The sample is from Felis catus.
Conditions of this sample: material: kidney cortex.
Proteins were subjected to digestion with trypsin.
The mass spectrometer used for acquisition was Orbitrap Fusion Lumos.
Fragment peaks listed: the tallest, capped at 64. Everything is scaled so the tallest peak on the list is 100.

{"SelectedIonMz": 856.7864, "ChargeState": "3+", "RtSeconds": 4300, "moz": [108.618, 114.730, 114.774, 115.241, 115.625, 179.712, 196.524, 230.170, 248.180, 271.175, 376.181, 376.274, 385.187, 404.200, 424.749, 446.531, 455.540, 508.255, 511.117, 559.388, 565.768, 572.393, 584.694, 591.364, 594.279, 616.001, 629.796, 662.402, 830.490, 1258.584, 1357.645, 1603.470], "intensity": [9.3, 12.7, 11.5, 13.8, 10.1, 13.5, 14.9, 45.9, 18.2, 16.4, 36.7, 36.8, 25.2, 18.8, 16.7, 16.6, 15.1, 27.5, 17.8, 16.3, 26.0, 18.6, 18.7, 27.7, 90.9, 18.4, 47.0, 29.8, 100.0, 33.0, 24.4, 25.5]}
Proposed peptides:
- (+229.16)-EGDHTFVDGAVPVGQPAAGSAK(+229.16) [90%]
Chemical formula: C107[13C]8H180N28[15N]2O36
Monoisotopic mass: 2567.3386 Da
Precursor error: -0.5 ppm
Share of listed intensity explained: 64%
Bonds covered: 10 of 21
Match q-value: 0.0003
Neutral mass: 2567.337 Da
Order taken from the database: E1-T5, F6-V7, P12-Q15, P16-A17, G19-A21
Annotated peaks: {"y1 +K(+229.16)": 376.274, "y4 +GSA": 591.364, "y5 +A": 662.402, "y7 +PA": 830.490, "b5²⁺": 385.187, "b7²⁺ +FV": 508.255, "b8²⁺ +D": 565.768, "b9²⁺ +G": 594.279, "b10 +A": 1258.584, "b10²⁺": 629.796, "b11 +V": 1357.645, "b5-H2O²⁺": 376.181, "whole tag": 230.170}